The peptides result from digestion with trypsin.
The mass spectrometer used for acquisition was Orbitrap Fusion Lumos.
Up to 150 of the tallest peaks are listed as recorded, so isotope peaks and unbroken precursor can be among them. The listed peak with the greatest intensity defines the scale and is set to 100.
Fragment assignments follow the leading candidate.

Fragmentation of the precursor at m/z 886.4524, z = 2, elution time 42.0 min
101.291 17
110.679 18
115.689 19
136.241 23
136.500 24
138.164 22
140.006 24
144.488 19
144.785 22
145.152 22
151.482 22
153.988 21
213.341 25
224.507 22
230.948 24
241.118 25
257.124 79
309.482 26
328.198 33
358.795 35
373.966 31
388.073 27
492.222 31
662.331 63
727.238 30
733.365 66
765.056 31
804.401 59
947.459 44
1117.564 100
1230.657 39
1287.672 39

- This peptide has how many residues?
  18 residues long.

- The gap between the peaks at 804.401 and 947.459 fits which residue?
  They sit 143.058 apart, and that matches glutamate (E) with methylation (residue mass 143.058).

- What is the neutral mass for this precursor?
  Taking the proton mass 1.00728 off the m/z and then multiplying by 2 gives 1770.890 Da.

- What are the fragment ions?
  492.222 [y4] | 662.331 [y6] | 733.365 [y7] | 804.401 [y8] | 947.459 [y9] | 1117.564 [y11] | 1230.657 [y12] | 1287.672 [y13] | 257.124 [b3]

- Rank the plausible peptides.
  1. AANVEGLGLE(me)AAGINC(cam)AK [fairly confident]

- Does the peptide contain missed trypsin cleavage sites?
  Missed cleavages: none.

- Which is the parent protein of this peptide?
  Dihydrolipoyl dehydrogenase (PIOMA14_I_0608, A0A0S3UHW5), residues 271 to 288; the same sequence is also encoded elsewhere (other genes: 1).

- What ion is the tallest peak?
  The signal at m/z 1117.564 corresponds to y11, namely the last 11 residues (GLEAAGINCAK), charge 1+.